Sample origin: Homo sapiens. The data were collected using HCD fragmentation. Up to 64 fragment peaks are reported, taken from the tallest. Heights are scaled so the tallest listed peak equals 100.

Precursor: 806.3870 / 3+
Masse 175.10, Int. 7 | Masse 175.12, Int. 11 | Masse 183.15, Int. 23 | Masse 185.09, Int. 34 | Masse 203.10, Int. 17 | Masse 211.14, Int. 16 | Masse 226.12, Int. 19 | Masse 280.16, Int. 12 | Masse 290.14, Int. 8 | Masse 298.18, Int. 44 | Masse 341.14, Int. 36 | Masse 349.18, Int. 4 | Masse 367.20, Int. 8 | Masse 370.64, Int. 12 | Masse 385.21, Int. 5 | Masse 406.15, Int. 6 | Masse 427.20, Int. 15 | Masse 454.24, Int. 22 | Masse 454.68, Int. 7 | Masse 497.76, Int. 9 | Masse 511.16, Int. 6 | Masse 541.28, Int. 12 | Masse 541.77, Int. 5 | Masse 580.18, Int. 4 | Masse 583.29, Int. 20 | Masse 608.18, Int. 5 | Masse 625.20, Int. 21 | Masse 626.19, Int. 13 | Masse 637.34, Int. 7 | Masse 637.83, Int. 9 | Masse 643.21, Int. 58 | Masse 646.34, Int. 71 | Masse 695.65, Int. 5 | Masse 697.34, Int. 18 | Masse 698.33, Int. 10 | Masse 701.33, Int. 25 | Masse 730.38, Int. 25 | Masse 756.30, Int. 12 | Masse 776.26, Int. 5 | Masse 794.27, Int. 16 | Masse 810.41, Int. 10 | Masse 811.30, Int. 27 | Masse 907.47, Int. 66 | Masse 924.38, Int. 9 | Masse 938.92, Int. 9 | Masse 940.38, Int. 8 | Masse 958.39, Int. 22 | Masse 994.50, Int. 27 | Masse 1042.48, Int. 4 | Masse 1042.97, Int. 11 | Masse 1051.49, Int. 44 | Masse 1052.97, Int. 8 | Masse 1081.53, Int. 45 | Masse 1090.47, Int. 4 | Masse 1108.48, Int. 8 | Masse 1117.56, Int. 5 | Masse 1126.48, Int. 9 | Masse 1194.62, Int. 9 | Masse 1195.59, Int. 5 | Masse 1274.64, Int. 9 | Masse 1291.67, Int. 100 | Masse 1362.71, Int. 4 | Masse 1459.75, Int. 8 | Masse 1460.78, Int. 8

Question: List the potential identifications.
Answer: [+42.0106]-TLPQDC[+57.0215]SNPAPLSSPLNGVHDR (confident, 99%)

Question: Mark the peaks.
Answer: {"y1": 175.12, "int. LP-CO": 183.15, "int. SP": 185.09, "int. LP": 211.14, "int. PQ": 226.12, "int. PLS-H2O": 280.16, "y2": 290.14, "int. PLS": 298.18, "int. PQD": 341.14, "int. PLSS": 385.21, "y3": 427.20, "y8^2": 454.24, "y9^2": 497.76, "y10^2": 541.28, "y5": 583.29, "y12-H2O^2": 637.34, "y12-NH3^2": 637.83, "y12^2": 646.34, "y6": 697.34, "y14^2": 730.38, "y7": 810.41, "y8": 907.47, "b8-H2O": 940.38, "b8": 958.39, "y9": 994.50, "y10": 1081.53, "b10-H2O": 1108.48, "b10": 1126.48, "y11": 1194.62, "y12-NH3": 1274.64, "y12": 1291.67, "y13": 1362.71, "y14": 1459.75}

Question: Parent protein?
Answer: Beta-galactosidase (GLB1, P16278), residues 421 to 442.

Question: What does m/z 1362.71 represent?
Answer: The peak at m/z 1362.71 is y13: the last 13 residues (APLSSPLNGVHDR), charge 1+.